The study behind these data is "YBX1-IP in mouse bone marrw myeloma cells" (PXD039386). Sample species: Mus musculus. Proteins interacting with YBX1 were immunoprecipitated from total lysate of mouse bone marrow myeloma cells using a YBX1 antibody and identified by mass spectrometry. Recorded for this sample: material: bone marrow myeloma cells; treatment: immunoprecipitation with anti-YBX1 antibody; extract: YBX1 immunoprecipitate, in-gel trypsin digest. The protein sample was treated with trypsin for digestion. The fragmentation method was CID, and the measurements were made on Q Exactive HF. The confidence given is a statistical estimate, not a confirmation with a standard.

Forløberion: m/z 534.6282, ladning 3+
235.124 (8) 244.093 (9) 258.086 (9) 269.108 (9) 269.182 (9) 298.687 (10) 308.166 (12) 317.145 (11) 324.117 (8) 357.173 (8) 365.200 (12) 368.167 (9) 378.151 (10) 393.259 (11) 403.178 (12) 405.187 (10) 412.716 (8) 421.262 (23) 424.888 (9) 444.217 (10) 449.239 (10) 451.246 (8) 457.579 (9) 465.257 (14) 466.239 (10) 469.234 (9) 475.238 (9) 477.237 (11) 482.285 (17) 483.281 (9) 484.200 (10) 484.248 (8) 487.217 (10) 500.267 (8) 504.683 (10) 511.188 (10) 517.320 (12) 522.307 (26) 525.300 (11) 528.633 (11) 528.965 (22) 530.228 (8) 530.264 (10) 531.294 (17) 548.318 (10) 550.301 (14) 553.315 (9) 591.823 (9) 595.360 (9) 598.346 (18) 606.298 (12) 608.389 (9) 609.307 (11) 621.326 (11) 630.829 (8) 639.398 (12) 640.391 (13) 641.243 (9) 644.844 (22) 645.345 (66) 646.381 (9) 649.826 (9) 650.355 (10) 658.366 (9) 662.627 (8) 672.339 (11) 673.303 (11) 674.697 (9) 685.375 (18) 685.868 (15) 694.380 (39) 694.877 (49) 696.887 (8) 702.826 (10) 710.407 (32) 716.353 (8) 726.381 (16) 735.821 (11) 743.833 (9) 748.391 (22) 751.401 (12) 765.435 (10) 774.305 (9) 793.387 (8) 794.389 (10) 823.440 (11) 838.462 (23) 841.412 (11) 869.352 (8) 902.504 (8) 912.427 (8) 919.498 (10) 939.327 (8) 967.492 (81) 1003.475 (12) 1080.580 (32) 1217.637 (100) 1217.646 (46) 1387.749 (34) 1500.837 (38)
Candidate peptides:
- TLVAHIEQDIH[+57.0215]LR, 70%
Measured neutral mass: 1600.863 Da
Peak assignments: y(3)-NH3 = 465.257, y(7)-H2O 2+ = 475.238, y(3) = 482.285, y(7) 2+ = 484.248, b(5) = 522.307, precursor-H2O 3+ = 528.633, y(4) = 595.360, y(10) 2+ = 644.844, y(11)-H2O 2+ = 685.375, y(11)-NH3 2+ = 685.868, y(11) 2+ = 694.380, y(11) 2+ M+1 = 694.877, y(5) = 710.407, y(6) = 838.462, y(7) = 967.492, y(8) = 1080.580, y(9) = 1217.637, y(11) = 1387.749, y(12) = 1500.837